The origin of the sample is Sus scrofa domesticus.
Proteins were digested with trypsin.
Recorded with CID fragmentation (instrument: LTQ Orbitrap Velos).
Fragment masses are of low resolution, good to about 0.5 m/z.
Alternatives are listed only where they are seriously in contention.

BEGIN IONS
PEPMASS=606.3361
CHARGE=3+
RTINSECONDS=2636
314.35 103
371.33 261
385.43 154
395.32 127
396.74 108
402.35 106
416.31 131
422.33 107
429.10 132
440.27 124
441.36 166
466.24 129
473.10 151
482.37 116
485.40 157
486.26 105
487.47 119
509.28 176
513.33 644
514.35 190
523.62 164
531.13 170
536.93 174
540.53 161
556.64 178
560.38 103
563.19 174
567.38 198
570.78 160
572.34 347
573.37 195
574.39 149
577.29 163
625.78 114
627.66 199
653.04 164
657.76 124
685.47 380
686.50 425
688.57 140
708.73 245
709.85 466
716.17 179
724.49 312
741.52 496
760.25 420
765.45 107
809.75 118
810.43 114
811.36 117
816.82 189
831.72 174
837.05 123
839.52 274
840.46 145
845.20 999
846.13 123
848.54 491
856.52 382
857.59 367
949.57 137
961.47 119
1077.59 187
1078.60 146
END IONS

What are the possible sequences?
KGLTGDIYLDNNPLRK
Estimated confidence: very high
Could also be: n/a

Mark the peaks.
y6++ = 371.33, y8++ = 485.40, y4 = 513.33, y4 iso1 = 514.35, b6 = 572.34, b12++ = 653.04, b7 = 685.47, y12++ = 709.85, y6-NH3 = 724.49, y6 = 741.52, y13++ = 760.25, y14++ = 816.82, y7-NH3 = 839.52, y7-NH3 iso1 = 840.46, y15++ = 845.20, b8 = 848.54, y7 = 856.52